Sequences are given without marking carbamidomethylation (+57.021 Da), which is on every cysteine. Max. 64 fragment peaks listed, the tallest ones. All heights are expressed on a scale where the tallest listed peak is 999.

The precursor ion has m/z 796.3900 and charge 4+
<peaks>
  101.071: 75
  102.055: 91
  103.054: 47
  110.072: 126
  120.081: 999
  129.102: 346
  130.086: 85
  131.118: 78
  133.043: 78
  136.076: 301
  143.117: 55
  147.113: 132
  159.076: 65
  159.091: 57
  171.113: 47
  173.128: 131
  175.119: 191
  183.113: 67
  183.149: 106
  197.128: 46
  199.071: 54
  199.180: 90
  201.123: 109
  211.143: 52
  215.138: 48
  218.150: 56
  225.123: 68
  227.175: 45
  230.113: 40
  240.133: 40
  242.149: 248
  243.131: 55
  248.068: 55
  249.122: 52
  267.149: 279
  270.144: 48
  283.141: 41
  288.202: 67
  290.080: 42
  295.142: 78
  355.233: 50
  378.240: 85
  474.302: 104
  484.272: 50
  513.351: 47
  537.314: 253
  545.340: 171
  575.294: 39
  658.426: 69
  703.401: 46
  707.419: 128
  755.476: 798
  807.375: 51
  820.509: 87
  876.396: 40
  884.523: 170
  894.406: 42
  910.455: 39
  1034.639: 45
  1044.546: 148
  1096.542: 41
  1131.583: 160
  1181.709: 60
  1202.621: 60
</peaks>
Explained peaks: y1 175.119 | y2 288.202 | y4 474.302 | y5 545.340 | y6 658.426 | y7 755.476 | y7^2 378.240 | y8 884.523 | y9 1044.546 | y10 1131.583 | y11 1202.621 | b2 290.080 | a1 102.055 | int(SAA) 230.113 | int(LQL) 355.233 | imm(Q) 101.071 | imm(C(cam)) 133.043 | imm(Y) 136.076
Likeliest peptide: Q(+0.98)CRLEKLQLEYCSLSAASCEPLASVLR (confidence 45%) or QCRLEKLQLEYCSLSAASCEPLASVLR with an M+1 precursor (confidence 25%) or QCRLEKLQ(+0.98)LEYCSLSAASCEPLASVLR (confidence 20%)
Taxon: Homo sapiens

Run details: Sample species: Homo sapiens. Conditions of this sample: material: primary fibroblasts; treatment: interleukin 1-beta; extract: cytoplasmic fraction; method: Q Exactive, data-dependent, label-free. Acquired with HCD fragmentation.